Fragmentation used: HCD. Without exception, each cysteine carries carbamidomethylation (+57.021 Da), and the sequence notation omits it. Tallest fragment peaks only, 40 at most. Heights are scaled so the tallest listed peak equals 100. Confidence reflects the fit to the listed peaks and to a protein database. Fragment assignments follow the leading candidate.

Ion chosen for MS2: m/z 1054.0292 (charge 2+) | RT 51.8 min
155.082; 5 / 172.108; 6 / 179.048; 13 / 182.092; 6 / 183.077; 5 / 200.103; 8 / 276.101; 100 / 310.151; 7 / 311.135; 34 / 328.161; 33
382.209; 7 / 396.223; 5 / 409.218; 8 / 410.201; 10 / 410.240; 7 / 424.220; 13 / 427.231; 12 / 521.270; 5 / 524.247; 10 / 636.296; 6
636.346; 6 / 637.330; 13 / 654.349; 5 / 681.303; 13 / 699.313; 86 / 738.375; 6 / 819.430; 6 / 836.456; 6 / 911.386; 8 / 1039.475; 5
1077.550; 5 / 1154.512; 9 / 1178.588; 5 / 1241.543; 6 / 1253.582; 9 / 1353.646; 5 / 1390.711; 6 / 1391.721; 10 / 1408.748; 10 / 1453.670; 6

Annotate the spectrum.
mz,ion
179.048,y1
276.101,y2
699.313,y7
911.386,y9
1154.512,y11
1253.582,y12
200.103,b2
328.161,b3
427.231,b4
654.349,b6
1408.748,b13
681.303,y7-H2O
182.092,b2-H2O
183.077,b2-NH3
310.151,b3-H2O
311.135,b3-NH3
409.218,b4-H2O
410.201,b4-NH3
524.247,b5-NH3
636.346,b6-H2O
637.330,b6-NH3
738.375,b7-NH3
836.456,b8-H2O
1391.721,b13-NH3
172.108,a2
424.220,int(PPAGT)
521.270,int(PPAGTP)

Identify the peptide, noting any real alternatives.
QAQVNLTVVDKPDPPAGTPC
How sure: 0.99

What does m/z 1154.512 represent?
The peak at m/z 1154.512 is the ion y11, which here means the last 11 residues (DKPDPPAGTPC), charge 1+.

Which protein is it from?
Myosin light chain kinase, smooth muscle (MYLK, Q15746), residues 1320 to 1339.

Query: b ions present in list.
b2, b3, b4, b6 and b13.